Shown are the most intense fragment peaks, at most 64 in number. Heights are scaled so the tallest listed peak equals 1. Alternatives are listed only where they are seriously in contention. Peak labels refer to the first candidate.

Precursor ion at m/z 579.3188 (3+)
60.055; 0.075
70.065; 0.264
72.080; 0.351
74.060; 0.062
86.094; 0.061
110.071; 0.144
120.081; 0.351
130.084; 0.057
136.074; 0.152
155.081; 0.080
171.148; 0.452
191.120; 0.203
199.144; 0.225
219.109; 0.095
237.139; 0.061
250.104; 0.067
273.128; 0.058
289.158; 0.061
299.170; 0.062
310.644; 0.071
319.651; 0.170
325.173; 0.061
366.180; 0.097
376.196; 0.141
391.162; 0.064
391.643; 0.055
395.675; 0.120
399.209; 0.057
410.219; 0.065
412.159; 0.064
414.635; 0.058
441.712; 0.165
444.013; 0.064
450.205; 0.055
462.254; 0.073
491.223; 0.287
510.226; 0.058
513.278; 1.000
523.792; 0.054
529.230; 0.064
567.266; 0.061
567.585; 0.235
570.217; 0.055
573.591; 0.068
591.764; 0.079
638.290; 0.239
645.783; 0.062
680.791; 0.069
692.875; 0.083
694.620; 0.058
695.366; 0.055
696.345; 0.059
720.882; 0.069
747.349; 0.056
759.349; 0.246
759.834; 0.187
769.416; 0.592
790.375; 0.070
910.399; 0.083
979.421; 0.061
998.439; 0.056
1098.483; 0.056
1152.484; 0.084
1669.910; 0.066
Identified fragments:
74.060	y1 2+ +K
720.882	y13 2+
769.416	y14 2+ +P
513.278	y14 3+
199.144	b2 +VV
130.084	y1-NH3
171.148	a2
70.065	imm. P
72.080	imm. V
86.094	imm. L/I
110.071	imm. H
136.074	imm. Y
Hits:
* VVPGPGDKPMIVVHYK (60%)

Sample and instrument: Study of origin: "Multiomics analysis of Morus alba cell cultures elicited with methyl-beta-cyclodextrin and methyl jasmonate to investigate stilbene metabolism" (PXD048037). Material from Morus alba was analysed. Sample conditions: material: suspension culture cells; extract: total protein, phenol extraction, tryptic digest; time: 24 h. The peptides come from proteins digested with trypsin. The instrument was 6550 iFunnel Q-TOF LC/MS, and the fragmentation method was CID.